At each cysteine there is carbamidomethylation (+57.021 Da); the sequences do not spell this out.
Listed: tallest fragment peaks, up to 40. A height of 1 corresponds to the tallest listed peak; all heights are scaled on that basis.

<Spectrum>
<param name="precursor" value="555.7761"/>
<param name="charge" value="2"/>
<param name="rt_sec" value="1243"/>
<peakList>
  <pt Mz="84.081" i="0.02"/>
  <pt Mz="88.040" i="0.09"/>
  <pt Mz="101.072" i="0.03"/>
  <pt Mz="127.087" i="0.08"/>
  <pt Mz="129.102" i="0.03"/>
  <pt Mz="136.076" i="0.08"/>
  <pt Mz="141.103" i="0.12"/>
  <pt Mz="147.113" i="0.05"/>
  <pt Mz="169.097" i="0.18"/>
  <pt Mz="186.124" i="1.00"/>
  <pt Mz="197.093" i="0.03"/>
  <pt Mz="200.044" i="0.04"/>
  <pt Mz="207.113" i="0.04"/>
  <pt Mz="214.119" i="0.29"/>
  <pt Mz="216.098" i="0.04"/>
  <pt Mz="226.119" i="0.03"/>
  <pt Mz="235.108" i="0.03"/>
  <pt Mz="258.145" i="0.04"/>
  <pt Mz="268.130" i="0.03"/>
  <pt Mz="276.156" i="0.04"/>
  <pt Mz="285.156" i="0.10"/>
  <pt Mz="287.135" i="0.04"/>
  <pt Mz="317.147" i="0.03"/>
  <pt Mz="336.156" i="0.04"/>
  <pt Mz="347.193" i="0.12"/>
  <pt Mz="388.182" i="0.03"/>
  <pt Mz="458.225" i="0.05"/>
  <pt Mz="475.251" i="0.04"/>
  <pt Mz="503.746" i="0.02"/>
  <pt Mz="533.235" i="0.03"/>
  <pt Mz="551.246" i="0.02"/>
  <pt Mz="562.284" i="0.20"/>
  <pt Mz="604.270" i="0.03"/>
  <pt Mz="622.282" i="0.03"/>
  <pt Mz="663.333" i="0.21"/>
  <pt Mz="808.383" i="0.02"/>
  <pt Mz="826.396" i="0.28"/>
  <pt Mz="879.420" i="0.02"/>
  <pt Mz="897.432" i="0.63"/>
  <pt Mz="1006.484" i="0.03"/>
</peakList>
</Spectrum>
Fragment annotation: 186.124 a2, 897.432 y8, 214.119 b2, 826.396 y7, 663.333 y6, 562.284 y5, 347.193 y3, 285.156 b3, 136.076 Y immonium, 147.113 y1, 458.225 y4-NH3, 475.251 y4, 216.098 int SQ, 336.156 int AYT, 276.156 y2, 207.113 int AY-CO, 287.135 int SQA, 258.145 y2-H2O, 129.102 y1-H2O, 268.130 b3-NH3, 388.182 int TSQA, 317.147 int TSQ, 197.093 b2-NH3, 235.108 int AY, 101.072 Q immonium, 84.081 K-NH3 immonium, 808.383 y7-H2O, 879.420 y8-H2O
Rank 1: NVAYTSQAEK
Confidence: 99%
Elemental formula: C47H75N13O18; Monoisotopic mass: 1109.5353 Da; Mass error: +2.1 ppm; Intensity explained: 83%; Order not shown by the fragments: N1-V2

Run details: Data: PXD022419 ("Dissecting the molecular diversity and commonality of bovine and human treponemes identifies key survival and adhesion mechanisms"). The sample: organism: Treponema phagedenis; material: cell pellet. For digestion, trypsin was used. Which instrument? Q Exactive.